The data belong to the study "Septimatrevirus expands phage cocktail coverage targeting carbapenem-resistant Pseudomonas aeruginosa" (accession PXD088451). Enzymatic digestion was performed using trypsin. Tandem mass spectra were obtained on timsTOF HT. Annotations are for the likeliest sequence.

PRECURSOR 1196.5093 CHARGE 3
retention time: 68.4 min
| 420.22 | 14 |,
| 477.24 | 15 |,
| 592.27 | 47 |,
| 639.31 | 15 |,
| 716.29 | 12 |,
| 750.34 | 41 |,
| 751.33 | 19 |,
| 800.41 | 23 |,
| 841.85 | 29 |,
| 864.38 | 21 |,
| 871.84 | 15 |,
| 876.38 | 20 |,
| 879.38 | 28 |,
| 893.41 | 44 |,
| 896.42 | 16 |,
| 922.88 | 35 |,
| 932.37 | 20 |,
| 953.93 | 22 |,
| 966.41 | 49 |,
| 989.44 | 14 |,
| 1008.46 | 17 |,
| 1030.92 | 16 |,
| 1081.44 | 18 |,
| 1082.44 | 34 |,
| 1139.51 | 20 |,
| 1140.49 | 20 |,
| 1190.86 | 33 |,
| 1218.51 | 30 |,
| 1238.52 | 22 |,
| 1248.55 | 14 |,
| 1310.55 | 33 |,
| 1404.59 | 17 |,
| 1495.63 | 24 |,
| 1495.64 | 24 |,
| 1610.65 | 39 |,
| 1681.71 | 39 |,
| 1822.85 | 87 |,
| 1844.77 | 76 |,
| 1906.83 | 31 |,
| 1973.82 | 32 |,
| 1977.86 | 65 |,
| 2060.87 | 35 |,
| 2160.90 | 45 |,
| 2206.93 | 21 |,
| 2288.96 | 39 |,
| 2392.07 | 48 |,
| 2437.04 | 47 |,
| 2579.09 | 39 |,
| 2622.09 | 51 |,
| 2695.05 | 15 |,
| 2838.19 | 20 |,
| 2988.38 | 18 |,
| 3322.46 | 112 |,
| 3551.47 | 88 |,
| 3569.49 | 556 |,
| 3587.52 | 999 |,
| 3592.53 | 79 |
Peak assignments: y4 at 420.22; y5 at 477.24; y6 at 592.27; y8 at 750.34; y9 at 879.38; y10 at 966.41; y13 at 1310.55; y15 at 1495.63; y16 at 1610.65; y17 at 1681.71; y18 at 1844.77; y18^2 at 922.88; y21 at 2160.90; y22 at 2288.96; y23^2 at 1218.51; y26 at 2695.05; y27^2 at 1404.59; b8 at 893.41; b17 at 1906.83; b18 at 1977.86; b20 at 2206.93; b24 at 2622.09; b26 at 2838.19; b8-NH3 at 876.38; parent at 3587.52
Call: TGAWSYNLDGSFQTSQYADNANTESESADGSTGR - 99%
Mods: none | Theoretical neutral mass: 3586.4993 Da | Matched intensity: 54% | Cleavages seen: 17 of 33 | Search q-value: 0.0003